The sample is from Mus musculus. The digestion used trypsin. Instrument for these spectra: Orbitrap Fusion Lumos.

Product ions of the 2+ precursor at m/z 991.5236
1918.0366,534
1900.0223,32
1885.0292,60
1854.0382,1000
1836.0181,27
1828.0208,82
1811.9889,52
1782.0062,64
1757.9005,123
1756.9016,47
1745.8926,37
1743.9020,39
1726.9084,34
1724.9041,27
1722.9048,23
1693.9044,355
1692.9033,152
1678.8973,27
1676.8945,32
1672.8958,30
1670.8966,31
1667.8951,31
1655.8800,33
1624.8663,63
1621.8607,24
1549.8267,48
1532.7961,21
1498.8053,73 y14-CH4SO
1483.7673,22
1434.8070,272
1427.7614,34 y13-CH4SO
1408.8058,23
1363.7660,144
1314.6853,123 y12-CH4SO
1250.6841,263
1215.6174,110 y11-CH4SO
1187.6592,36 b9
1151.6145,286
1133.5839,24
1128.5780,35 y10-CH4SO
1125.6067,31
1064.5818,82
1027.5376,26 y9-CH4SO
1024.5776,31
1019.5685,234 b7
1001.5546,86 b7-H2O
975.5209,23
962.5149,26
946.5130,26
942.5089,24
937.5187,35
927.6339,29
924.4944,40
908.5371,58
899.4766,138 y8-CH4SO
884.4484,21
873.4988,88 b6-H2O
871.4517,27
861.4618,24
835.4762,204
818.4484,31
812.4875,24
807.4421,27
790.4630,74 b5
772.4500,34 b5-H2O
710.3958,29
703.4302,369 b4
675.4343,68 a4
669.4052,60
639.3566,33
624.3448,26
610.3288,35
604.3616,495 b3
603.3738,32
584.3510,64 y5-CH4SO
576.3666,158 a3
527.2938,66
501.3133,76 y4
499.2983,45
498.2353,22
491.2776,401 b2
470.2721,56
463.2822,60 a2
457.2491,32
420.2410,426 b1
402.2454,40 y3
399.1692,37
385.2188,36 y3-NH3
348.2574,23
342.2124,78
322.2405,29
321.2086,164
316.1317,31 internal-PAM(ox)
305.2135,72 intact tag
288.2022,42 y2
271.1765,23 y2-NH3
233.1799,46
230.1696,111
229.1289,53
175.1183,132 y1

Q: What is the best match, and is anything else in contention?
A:
* (tmtpro)-DAIVSTQPAM(ox)M(ox)VNLR - very high

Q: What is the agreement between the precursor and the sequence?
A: The theoretical m/z is 991.5221, which gives an error of +1.5 ppm.

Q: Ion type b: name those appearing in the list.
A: b1, b2, b3, b4, b5, b7 and b9.

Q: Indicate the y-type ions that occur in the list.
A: y1, y2, y3 and y4.

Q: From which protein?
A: Phospholipid transfer protein C2CD2L (C2cd2l, Q80X80), residues 244 to 258; number of other genes with the same peptide: 1.